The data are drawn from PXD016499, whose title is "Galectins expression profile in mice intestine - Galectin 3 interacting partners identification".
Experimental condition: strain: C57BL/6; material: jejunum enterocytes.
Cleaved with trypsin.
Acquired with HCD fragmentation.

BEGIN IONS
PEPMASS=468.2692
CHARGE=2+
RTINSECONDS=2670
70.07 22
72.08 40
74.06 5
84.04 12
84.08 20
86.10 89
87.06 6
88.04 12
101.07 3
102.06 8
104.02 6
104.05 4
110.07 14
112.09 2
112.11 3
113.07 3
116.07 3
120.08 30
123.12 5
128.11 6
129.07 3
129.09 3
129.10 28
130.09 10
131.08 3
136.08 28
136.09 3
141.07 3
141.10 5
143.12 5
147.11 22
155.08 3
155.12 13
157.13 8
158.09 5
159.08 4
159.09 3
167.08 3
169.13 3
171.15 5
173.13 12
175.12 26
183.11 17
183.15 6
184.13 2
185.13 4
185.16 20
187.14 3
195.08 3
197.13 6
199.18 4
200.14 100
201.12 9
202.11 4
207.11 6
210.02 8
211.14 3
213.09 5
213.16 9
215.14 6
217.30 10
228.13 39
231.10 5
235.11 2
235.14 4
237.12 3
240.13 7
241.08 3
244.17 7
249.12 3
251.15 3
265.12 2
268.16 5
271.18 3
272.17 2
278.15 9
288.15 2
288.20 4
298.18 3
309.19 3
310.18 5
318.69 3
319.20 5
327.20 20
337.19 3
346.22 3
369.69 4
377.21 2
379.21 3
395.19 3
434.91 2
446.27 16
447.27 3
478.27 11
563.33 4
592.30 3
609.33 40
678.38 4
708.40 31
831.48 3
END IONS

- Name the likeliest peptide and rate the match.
  NLVYGTIR (99%)

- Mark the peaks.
  72.08 [immonium V], 74.06 [immonium T], 86.10 [immonium L/I], 87.06 [a1], 112.09 [immonium R-17], 131.08 [internal GT-28], 136.08 [immonium Y], 141.07 [internal GT-18], 158.09 [y1-17], 159.08 [internal GT], 175.12 [y1], 185.16 [internal LV-28], 187.14 [internal TI-28], 197.13 [internal TI-18], 200.14 [a2], 213.16 [internal LV], 215.14 [internal TI], 228.13 [b2], 271.18 [y2-17], 288.20 [y2], 309.19 [b3-18], 310.18 [b3-17], 327.20 [b3], 446.27 [y4], 609.33 [y5], 708.40 [y6]

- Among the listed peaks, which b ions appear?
  b2 and b3.

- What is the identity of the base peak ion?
  The identity of the m/z 200.14 peak is a2: the first 2 residues (NL), charge 1+, minus CO.

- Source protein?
  Protein mono-ADP-ribosyltransferase PARP12 (Parp12, Q8BZ20), residues 457 to 464.